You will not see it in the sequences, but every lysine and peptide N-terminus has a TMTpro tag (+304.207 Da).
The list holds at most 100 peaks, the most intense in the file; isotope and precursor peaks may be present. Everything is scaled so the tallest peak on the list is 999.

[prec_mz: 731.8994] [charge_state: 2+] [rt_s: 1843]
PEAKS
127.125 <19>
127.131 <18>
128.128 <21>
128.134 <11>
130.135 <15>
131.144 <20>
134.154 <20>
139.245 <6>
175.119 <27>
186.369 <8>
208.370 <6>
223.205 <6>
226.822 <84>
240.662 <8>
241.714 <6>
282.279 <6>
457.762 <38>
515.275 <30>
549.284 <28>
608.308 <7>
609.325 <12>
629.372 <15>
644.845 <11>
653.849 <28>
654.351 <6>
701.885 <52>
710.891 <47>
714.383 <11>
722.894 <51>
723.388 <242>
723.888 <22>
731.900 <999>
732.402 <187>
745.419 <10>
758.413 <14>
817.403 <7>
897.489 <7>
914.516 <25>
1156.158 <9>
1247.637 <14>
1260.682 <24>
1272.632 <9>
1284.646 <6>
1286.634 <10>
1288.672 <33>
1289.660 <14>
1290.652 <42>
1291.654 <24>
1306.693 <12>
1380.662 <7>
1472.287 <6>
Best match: EDREAQLAAR (confidence 99%)
Modifications: only the fixed ones; Chemical formula: C54[13C]7H104N18[15N]2O21; Calculated monoisotopic mass: 1461.7860 Da; Bonds covered: 6 of 9; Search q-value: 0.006; Precursor neutral mass: 1461.784 Da
Ion assignments: 127.125 (tag reporter), 127.131 (tag reporter), 128.128 (tag reporter), 128.134 (tag reporter), 130.135 (tag reporter), 131.144 (tag reporter), 134.154 (tag reporter), 175.119 (y1), 457.762 (y8++), 515.275 (y9++), 549.284 (b2), 609.325 (b8++), 629.372 (y6), 644.845 (b9++), 722.894 (precursor-H2O++), 723.388 (precursor-NH3++), 723.888 (precursor-NH3++ isotope), 731.900 (precursor++), 732.402 (precursor++ isotope), 758.413 (y7), 817.403 (b4-NH3), 897.489 (y8-NH3), 914.516 (y8), 1260.682 (a9), 1288.672 (b9)

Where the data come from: Cleaved with trypsin. MS instrument: Orbitrap Fusion Lumos.